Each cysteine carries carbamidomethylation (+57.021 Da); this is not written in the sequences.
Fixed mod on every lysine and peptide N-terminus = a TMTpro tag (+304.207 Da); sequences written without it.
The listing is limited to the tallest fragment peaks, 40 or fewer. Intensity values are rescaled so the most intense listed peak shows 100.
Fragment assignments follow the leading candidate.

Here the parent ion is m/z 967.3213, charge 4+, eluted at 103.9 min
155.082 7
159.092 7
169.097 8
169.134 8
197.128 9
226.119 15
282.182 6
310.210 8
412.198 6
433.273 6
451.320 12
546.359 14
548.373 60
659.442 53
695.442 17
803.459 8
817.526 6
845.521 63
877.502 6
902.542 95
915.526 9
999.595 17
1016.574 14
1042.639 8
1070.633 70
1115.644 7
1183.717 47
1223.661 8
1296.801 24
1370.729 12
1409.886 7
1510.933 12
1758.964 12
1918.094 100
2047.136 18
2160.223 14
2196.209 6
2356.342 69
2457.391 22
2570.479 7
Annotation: y1 (451.320), y2 (548.373), y3 (695.442), y5 (915.526), y6 (1016.574), y7 (1115.644), y12 (1918.094), y13 (2047.136), y14 (2160.223), y16 (2356.342), y17 (2457.391), y18 (2570.479), b1 (433.273), b2 (546.359), b3 (659.442), b4 (845.521), b5 (902.542), b6 (999.595), b7 (1070.633), b8 (1183.717), b9 (1296.801), b10 (1409.886), b11 (1510.933), a4 (817.526), a7 (1042.639), internal GP (155.082), internal PA (169.097), internal PV-CO (169.134), internal PV (197.128), internal GPA (226.119), internal PAL (282.182), internal PVL (310.210), internal WGPA (412.198), internal PGKTD (803.459), Imm-W (159.092)
Possible identities: {"QLLWGPALLITPVLEPGKTDVTGYFPK": 0.99}
Modifications: only the fixed ones
Calculated mass: 3865.2579 Da
Cleavages seen: 20 of 26
Order not shown by the fragments: P12-V13, P16-D20, G23-Y24

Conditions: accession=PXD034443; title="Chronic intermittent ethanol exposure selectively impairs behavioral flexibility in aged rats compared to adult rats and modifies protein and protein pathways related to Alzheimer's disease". Species: Rattus norvegicus. Sample conditions: material: hippocampus; time: aged (70 weeks old at start); tmt mix: ethanol gavage and water gavage rats; fraction: 3. Digestion protease: trypsin. Source instrument: Q Exactive HF.